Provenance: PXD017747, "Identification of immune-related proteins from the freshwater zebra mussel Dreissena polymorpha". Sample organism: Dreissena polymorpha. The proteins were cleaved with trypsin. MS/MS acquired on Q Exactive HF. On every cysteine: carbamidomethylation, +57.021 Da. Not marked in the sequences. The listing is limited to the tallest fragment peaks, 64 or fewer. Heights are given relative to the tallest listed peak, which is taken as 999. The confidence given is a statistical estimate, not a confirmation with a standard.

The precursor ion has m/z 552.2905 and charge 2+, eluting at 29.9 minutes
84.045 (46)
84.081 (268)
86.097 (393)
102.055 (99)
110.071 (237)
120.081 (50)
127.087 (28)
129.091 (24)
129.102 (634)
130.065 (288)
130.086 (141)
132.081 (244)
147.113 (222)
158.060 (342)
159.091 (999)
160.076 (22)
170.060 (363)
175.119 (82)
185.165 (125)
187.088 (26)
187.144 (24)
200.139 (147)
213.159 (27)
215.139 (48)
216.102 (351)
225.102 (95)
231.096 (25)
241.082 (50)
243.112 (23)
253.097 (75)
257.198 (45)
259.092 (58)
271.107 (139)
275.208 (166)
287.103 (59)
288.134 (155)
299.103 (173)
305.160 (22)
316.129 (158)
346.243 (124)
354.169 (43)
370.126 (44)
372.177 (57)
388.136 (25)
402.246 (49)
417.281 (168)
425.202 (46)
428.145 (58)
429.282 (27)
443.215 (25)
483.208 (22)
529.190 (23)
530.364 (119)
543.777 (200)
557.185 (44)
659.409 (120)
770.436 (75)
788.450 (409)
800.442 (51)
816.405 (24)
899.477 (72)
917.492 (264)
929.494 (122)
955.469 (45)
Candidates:
- WEEELAAKK (confidence 99%)
Precursor error: +0.5 ppm
Matched intensity: 61%
Source protein: Arginine kinase (DPMN_045310, A0A9D4I1A3)
Species: Dreissena polymorpha
Precursor neutral mass: 1102.566 Da
Stretches of unproven order: none
Annotation: {"84.05": "E-H2O immonium", "84.08": "K-NH3 immonium", "86.10": "L/I immonium", "102.06": "E immonium", "129.10": "y1-H2O", "130.09": "y1-NH3", "147.11": "y1", "159.09": "W immonium", "200.14": "internal-AK", "231.10": "internal-EE-CO", "241.08": "internal-EE-H2O", "257.20": "y2-H2O", "259.09": "internal-EE", "275.21": "y2", "288.13": "a2", "316.13": "b2", "346.24": "y3", "370.13": "internal-EEE-H2O", "372.18": "internal-EEL", "388.14": "internal-EEE", "417.28": "y4", "443.22": "internal-EELA", "530.36": "y5", "543.78": "prec-NH3^2", "659.41": "y6", "770.44": "y7-H2O", "788.45": "y7", "899.48": "y8-H2O", "917.49": "y8"}